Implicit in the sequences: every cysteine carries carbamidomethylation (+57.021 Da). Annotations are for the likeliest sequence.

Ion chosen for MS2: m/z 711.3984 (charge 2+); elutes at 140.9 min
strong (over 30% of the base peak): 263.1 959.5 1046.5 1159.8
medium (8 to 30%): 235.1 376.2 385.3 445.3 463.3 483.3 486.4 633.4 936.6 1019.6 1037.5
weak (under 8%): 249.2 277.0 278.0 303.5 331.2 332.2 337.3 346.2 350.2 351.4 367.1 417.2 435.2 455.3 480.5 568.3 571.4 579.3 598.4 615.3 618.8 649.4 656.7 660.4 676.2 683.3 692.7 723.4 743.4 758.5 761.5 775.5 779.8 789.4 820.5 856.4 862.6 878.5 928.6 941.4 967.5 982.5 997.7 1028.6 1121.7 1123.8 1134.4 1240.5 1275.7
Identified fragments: y3 at 385.3 | y4 at 486.4 | y5 at 633.4 | y7 at 862.6 | y8 at 959.5 | y9 at 1046.5 | y10 at 1159.8 | b2 at 263.1 | b3 at 376.2 | b4 at 463.3 | b7 at 789.4 | b8 at 936.6 | b9 at 1037.5 | y6-H2O at 743.4 | y8-H2O at 941.4 | y9-H2O at 1028.6 | b4-H2O at 445.3 | b9-H2O at 1019.6 | a2 at 235.1 | a4 at 435.2
Top candidate: VYISPTQFTPLR [99%]
Molecular formula: C67H104N16O18
Theoretical neutral mass: 1420.7715 Da
Bonds covered: 7 of 11
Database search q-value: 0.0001
Observed mass: 1420.782 Da
Residues whose order the peaks leave open: V1-Y2, T6-Q7, P10-R12

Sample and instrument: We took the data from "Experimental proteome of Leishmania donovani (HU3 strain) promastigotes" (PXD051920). Sample origin: Leishmania donovani. Recorded for this sample: strain: HU3; material: promastigote cells; time: mid-logarithmic growth phase; medium: RPMI with 10% fetal bovine serum and hemin. enzyme=trypsin. Mass spectrometer: LTQ Orbitrap Velos. MS2 resolution: low (0.5 m/z tolerance).